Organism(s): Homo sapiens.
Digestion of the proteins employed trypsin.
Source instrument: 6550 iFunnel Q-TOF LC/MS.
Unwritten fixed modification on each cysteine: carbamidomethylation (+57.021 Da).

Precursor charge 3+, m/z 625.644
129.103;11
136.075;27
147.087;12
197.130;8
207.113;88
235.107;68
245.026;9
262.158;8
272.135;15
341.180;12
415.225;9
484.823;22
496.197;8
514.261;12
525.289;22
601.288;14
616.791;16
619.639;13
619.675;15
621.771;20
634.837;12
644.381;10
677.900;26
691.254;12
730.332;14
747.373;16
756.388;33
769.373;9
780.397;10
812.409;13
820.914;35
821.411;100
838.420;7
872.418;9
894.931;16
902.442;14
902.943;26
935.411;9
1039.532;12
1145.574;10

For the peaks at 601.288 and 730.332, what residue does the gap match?
Here the gap is 129.044, a match for glutamate (E) with its residue mass of 129.043.

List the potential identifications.
AYEDQTKPVLEYYQK, 0.99

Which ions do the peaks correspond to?
207.11 a2, 235.11 b2, 820.91 y13++, 756.39 y12++, 136.08 imm Y, 902.94 y14++ 13C, 747.37 y12-H2O++, 601.29 y4, 902.44 y14++, 730.33 y5, 619.64 precursor-H2O+++, 812.41 y13-NH3++, 634.84 y10++, 691.25 b6-NH3, 1039.53 y8, 1145.57 b10

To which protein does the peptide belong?
GTP:AMP phosphotransferase AK3, mitochondrial (AK3, Q9UIJ7), residues 175 to 189.

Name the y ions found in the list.
y4, y5, y8, y10, y12, y13 and y14.

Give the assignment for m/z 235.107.
Peak at m/z 235.107, assigned b2: the first 2 residues (AY), charge 1+.